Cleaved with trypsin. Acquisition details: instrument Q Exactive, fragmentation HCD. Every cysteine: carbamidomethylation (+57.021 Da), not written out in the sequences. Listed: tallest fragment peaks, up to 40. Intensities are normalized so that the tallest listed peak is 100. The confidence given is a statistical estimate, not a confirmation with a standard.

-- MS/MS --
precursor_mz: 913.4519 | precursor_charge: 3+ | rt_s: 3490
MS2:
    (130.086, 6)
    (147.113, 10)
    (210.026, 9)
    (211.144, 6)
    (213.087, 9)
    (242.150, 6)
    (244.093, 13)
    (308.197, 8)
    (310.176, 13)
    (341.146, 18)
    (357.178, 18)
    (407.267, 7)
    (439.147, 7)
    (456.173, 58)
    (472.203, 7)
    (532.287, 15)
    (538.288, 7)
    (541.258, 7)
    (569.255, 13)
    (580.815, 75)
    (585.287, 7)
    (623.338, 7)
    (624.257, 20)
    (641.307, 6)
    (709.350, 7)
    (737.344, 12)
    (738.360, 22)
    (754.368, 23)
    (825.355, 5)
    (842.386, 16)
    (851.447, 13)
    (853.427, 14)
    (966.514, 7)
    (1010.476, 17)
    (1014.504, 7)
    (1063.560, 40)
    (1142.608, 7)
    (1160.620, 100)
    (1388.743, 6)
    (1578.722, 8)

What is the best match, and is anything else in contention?
LQDLDQEPAPDQDLPPLVTDDIYK, 0.99

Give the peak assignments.
130.086 y1-NH3 | 147.113 y1 | 211.144 int. LP | 213.087 int. PD | 242.150 b2 | 244.093 int. QD | 308.197 int. LPP | 310.176 y2 | 341.146 int. PDQ | 357.178 b3 | 407.267 int. PPLV | 456.173 int. PDQD | 472.203 int. QDLD | 532.287 y9++ | 538.288 y4 | 569.255 int. PDQDL | 580.815 y10++ | 585.287 b5 | 623.338 int. PPLVTD | 737.344 y6-NH3 | 754.368 y6 | 825.355 b7-NH3 | 842.386 b7 | 853.427 y7 | 966.514 y8 | 1010.476 b9 | 1063.560 y9 | 1142.608 y10-H2O | 1160.620 y10 | 1388.743 y12 | 1578.722 b14